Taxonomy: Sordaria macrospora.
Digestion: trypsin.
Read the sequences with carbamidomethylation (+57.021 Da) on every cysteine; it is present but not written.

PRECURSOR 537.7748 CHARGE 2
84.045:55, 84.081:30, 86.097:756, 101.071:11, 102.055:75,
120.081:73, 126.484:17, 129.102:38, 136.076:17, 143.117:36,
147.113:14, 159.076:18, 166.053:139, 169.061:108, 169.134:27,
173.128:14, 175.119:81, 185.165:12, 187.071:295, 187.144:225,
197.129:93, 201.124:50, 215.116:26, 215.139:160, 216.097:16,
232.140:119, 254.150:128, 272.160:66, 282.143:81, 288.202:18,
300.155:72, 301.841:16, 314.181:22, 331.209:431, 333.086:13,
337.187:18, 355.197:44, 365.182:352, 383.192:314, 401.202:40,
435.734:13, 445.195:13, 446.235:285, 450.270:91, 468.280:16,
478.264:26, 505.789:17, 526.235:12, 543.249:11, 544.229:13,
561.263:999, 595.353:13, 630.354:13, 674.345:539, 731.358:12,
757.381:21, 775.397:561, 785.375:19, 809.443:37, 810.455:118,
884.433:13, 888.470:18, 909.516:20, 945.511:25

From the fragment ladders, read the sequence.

The neutral mass of the precursor (m/z 537.7748, 2+) is 1073.535 Da.

The y series is read from the C-terminus and starts from water plus a proton (19.018):
y1 175.119: +156.101 = R
y2 232.140: +57.021 = G
y3 331.209: +99.069 = V
y4 446.235: +115.026 = D
y5 561.263: +115.028 = D
y6 674.345: +113.082 = L/I
y7 775.397: +101.052 = T
y8 888.470: +113.073 = L/I
Between the last y ion and the whole peptide (MH+): 186.07 = a gap, perhaps W, or A + D, or E + G

b ions, from the N-terminus, starting at a proton (1.007):
b(n) 187.071: +186.064 = a gap, perhaps W, or A + D, or E + G
b(n) 300.155: +113.084 = L/I
b(n) 401.202: +101.047 = T

What the steps support is <186.064>LTLDDVGR; they leave the rest open. L stands for leucine or isoleucine, which have the same mass.

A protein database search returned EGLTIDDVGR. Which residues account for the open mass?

The gap of 186.064 is EG, calculated 186.064.
Its calculated mass is 1073.535 Da, and the precursor gives 1073.535.

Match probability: 0.99
Peak labels: y1 (175.119) | y2 (232.140) | y3 (331.209) | y4 (446.235) | y5 (561.263) | y6 (674.345) | y7 (775.397) | y8 (888.470) | b2 (187.071) | b3 (300.155) | b4 (401.202) | y2-NH3 (215.116) | y3-NH3 (314.181) | y5-H2O (543.249) | y7-H2O (757.381) | y8-H2O++ (435.734) | b2-H2O (169.061) | b3-H2O (282.143) | b4-H2O (383.192) | a1 (102.055) | a2 (159.076) | a3 (272.160) | internal LT-CO (187.144) | internal LT-H2O (197.129) | internal LT (215.139) | internal TIDD (445.195) | Imm-E-H2O (84.045) | Imm-L/I (86.097)